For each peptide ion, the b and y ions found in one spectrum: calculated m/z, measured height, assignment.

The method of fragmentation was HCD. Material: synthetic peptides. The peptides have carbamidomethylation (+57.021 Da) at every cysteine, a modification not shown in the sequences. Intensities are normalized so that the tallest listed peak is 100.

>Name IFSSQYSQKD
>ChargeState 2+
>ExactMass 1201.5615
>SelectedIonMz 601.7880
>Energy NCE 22
mz	RA (%)	Annotation
1089.485	14.15	y9
942.416	100.00	y8
941.436	5.73	b8
855.384	13.17	y7
813.378	1.26	b7
768.352	4.39	y6
726.346	5.12	b6
640.294	10.23	y5
563.282	4.38	b5
545.246	9.64	y9^2
535.269	5.49	b9^2
477.230	10.38	y4
471.712	4.63	y8^2
435.224	0.79	b4
390.198	2.82	y3
384.680	0.23	y6^2
348.192	8.63	b3
262.140	8.83	y2
261.160	47.92	b2
134.045	0.28	y1

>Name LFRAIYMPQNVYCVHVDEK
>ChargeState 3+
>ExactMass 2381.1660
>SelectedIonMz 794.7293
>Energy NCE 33
mz	RA (%)	Annotation
1262.583	8.12	y10
1234.640	7.40	b10
1148.541	6.56	y9
1120.597	9.75	b9
1049.472	37.11	y8
895.486	100.00	b7
886.409	19.42	y7
764.445	34.74	b6
744.351	3.19	y12^2
726.378	6.76	y6
667.358	3.66	b11^2
627.310	22.73	y5
617.824	2.80	b10^2
601.382	10.53	b5
525.240	3.16	y8^2
490.251	9.84	y4
448.247	2.05	b7^2
417.261	2.19	b3
391.182	12.29	y3
382.726	2.13	b6^2
276.155	15.00	y2
147.113	9.37	y1

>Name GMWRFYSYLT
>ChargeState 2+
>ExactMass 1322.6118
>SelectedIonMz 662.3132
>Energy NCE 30
mz	RA (%)	Annotation
1204.561	13.98	b9
1135.557	3.27	y8
1091.477	100.00	b8
949.478	2.14	y7
928.413	41.43	b7
841.381	13.92	b6
678.318	4.90	b5
602.784	0.56	b9^2
546.242	2.16	b8^2
531.250	10.40	b4
464.710	2.42	b7^2
421.194	1.01	b6^2
396.213	0.53	y3
375.149	0.64	b3
233.150	23.63	y2
189.069	2.13	b2
120.066	25.56	y1

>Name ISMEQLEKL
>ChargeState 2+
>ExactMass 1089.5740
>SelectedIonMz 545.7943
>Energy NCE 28
mz	RA (%)	Annotation
977.497	100.00	y8
959.487	11.16	b8
890.465	57.96	y7
831.392	6.76	b7
759.425	26.03	y6
702.349	3.97	b6
630.382	13.72	y5
589.265	9.64	b5
502.324	10.55	y4
489.252	3.15	y8^2
461.206	3.36	b4
445.736	10.16	y7^2
389.239	9.74	y3
332.164	1.29	b3
315.695	0.32	y5^2
260.197	19.42	y2
201.123	33.18	b2
132.102	4.95	y1

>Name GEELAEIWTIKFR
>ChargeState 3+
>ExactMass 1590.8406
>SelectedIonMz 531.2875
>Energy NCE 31
mz	RA (%)	Annotation
1163.657	9.49	y9
1092.620	10.90	y8
963.577	19.68	y7
850.493	65.04	y6
703.396	39.77	y11^2
664.414	48.29	y5
638.874	49.32	y10^2
629.278	0.71	b6
582.332	100.00	y9^2
563.366	19.21	y4
546.814	39.09	y8^2
482.292	38.21	y7^2
450.282	18.32	y3
429.198	3.65	b4
425.750	30.91	y6^2
332.711	4.91	y5^2
322.187	11.18	y2
316.114	33.89	b3
282.187	0.91	y4^2
225.645	0.39	y3^2
187.071	88.77	b2
175.119	8.59	y1

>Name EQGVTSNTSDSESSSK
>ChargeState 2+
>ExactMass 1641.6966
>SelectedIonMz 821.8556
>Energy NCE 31
mz	RA (%)	Annotation
1385.603	31.01	y14
1328.581	6.51	y13
1229.513	100.00	y12
1128.465	49.34	y11
1041.433	25.24	y10
927.390	24.66	y9
826.342	19.80	y8
757.334	2.94	y15^2
739.310	8.17	y7
624.284	15.56	y6
615.260	3.00	y12^2
537.251	4.32	y5
515.246	3.35	b5
414.198	9.39	b4
408.209	17.33	y4
321.177	5.69	y3
315.130	21.03	b3
258.108	17.52	b2
234.145	4.91	y2
147.113	3.77	y1

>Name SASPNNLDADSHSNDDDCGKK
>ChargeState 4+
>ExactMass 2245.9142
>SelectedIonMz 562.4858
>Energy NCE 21
mz	RA (%)	Annotation
1038.416	0.34	y9
985.422	0.28	b10
958.353	0.36	b18^2
952.887	1.21	y17^2
895.866	1.75	y16^2
838.844	3.64	y15^2
820.825	0.61	b16^2
799.358	0.71	b8
782.302	42.09	y14^2
763.311	0.46	b15^2
724.789	12.55	y13^2
722.314	0.62	y6
720.635	1.26	y20^3
700.943	0.36	b20^3
696.956	100.00	y19^3
689.270	4.43	y12^2
667.945	99.95	y18^3
635.594	3.63	y17^3
631.757	5.16	y11^2
607.287	0.70	y5
597.580	1.80	y16^3
588.241	1.07	y10^2
571.247	16.92	b6
559.565	3.98	y15^3
521.871	5.16	y14^3
519.711	1.18	y9^2
492.260	1.40	y4
483.528	6.22	y13^3
457.204	1.35	b5
421.507	5.36	y11^3
361.661	2.00	y6^2
332.229	0.33	y3
304.147	2.40	y5^2
246.634	1.33	y4^2
246.108	19.93	b3
159.076	30.30	b2
147.113	0.82	y1

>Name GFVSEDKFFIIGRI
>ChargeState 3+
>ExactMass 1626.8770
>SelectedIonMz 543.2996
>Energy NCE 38
mz	RA (%)	Annotation
1324.726	1.85	y11
1237.694	2.05	y10
1108.651	12.08	y9
1057.499	4.61	b9
993.624	9.87	y8
910.430	9.79	b8
865.529	71.53	y7
763.362	1.84	b7
718.461	76.22	y6
712.401	7.40	y12^2
662.867	23.02	y11^2
635.267	1.78	b6
619.351	2.10	y10^2
571.393	59.28	y5
554.829	8.17	y9^2
520.240	4.24	b5
497.316	8.14	y8^2
458.309	100.00	y4
391.198	9.24	b4
345.224	75.49	y3
304.166	7.76	b3
288.203	3.33	y2
229.658	1.75	y4^2
205.097	50.10	b2
132.102	4.73	y1

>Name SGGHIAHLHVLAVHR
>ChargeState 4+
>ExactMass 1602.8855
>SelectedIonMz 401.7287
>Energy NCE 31
mz	RA (%)	Annotation
944.579	8.10	y8
910.464	4.71	b9
831.495	22.47	y7
773.405	32.18	b8
694.436	42.70	y6
660.321	24.94	b7
633.383	10.24	y11^2
595.367	74.12	y5
576.841	9.47	y10^2
561.812	4.45	b11^2
541.323	7.96	y9^2
523.262	13.85	b6
506.292	10.08	y14^3
505.270	25.51	b10^2
482.283	100.00	y4
472.793	5.10	y8^2
468.277	9.80	y12^3
455.736	77.49	b9^2
452.225	8.14	b5
416.251	18.41	y7^2
411.246	47.88	y3
387.206	4.91	b8^2
339.141	20.25	b4
330.664	6.22	b7^2
315.531	4.71	y8^3
312.178	68.60	y2
298.187	4.53	y5^2
277.836	9.74	y7^3
206.127	9.31	y3^2
175.119	77.69	y1
156.593	15.66	y2^2
145.061	8.23	b2

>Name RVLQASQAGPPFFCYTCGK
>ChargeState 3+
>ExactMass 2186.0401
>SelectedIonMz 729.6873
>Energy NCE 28
mz	RA (%)	Annotation
1404.608	4.53	y12
1333.570	6.09	y11
1276.549	13.87	y10
1179.496	38.53	y9
1082.443	7.60	y8
935.375	15.10	y7
911.506	100.00	b9
854.484	25.39	b8
783.447	24.45	b7
780.393	7.09	b14^2
700.378	4.07	b13^2
667.289	9.19	y11^2
655.389	9.47	b6
638.778	98.93	y10^2
628.276	7.10	y5
590.252	11.06	y9^2
553.309	4.00	b11^2
504.783	6.62	b10^2
497.319	14.89	b4
465.213	10.89	y4
456.257	11.04	b9^2
427.746	22.35	b8^2
392.227	7.13	b7^2
369.261	5.18	b3
364.165	8.58	y3
328.198	4.18	b6^2
284.682	10.11	b5^2
256.177	2.66	b2
249.163	5.64	b4^2
204.134	7.69	y2
147.113	11.47	y1

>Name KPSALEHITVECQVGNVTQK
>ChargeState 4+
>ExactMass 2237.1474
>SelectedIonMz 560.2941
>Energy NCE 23
mz	RA (%)	Annotation
1205.652	0.43	b11
882.441	1.95	b16^2
876.494	0.63	b8
873.479	2.18	y8
825.419	0.57	b15^2
796.909	4.32	b14^2
763.410	0.43	b7
747.375	55.62	b13^2
745.420	22.38	y7
738.380	3.57	y13^2
683.345	25.85	b12^2
655.335	0.59	b18^3
646.352	100.00	y6
621.652	2.84	b17^3
603.330	51.46	b11^2
589.330	10.72	y5
550.615	1.09	b15^3
538.809	9.81	b10^2
531.608	4.36	b14^3
517.258	5.30	y9^2
498.585	6.42	b13^3
489.274	3.00	b9^2
475.287	4.04	y4
455.899	8.59	b12^3
438.751	1.52	b8^2
437.243	0.65	y8^2
402.556	2.91	b11^3
382.208	0.48	b7^2
376.219	7.64	y3
373.214	4.42	y7^2
323.680	2.12	y6^2
295.169	0.39	y5^2
275.171	2.20	y2
226.155	0.34	b2
147.113	2.66	y1

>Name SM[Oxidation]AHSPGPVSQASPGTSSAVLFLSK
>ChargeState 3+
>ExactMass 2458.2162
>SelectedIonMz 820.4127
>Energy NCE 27
mz	RA (%)	Annotation
1579.833	1.02	y16
1492.801	0.54	y15
1364.742	9.44	y14
1293.705	25.34	y13
1253.558	22.86	b13
1206.673	93.07	y12
1166.526	11.72	b12
1109.620	14.15	y11
1095.489	5.99	b11
1057.005	0.71	b22^2
1052.599	6.65	y10
1009.034	0.83	y21^2
983.470	1.50	b21^2
967.430	9.00	b10
965.518	2.08	y20^2
951.551	13.32	y9
926.928	1.97	b20^2
880.398	28.96	b9
877.394	1.47	b19^2
864.519	8.76	y8
841.876	0.57	b18^2
798.360	1.81	b17^2
790.420	1.60	y16^2
777.487	4.86	y7
754.844	2.60	b16^2
746.904	0.98	y15^2
706.450	4.66	y6
704.320	2.00	b15^2
684.277	9.81	b7
675.809	2.43	b14^2
647.356	28.66	y13^2
627.283	31.25	b13^2
607.381	10.24	y5
603.840	100.00	y12^2
583.767	60.16	b12^2
555.314	1.48	y11^2
548.248	29.05	b11^2
530.203	12.77	b5
494.297	11.66	y4
484.219	11.80	b10^2
443.171	4.42	b4
440.703	23.56	b9^2
391.169	9.36	b8^2
347.229	9.68	y3
306.112	0.76	b3
235.075	1.73	b2
234.145	8.34	y2
147.113	2.61	y1

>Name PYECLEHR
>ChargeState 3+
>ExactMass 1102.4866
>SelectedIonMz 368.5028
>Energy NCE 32
mz	RA (%)	Annotation
843.378	28.27	y6
714.335	64.65	y5
554.305	40.77	y4
550.197	17.31	b4
503.724	2.96	y7^2
441.220	62.99	y3
422.193	4.11	y6^2
390.166	29.27	b3
357.671	14.34	y5^2
312.178	100.00	y2
277.656	3.15	y4^2
261.123	33.03	b2
175.119	71.48	y1
156.593	12.44	y2^2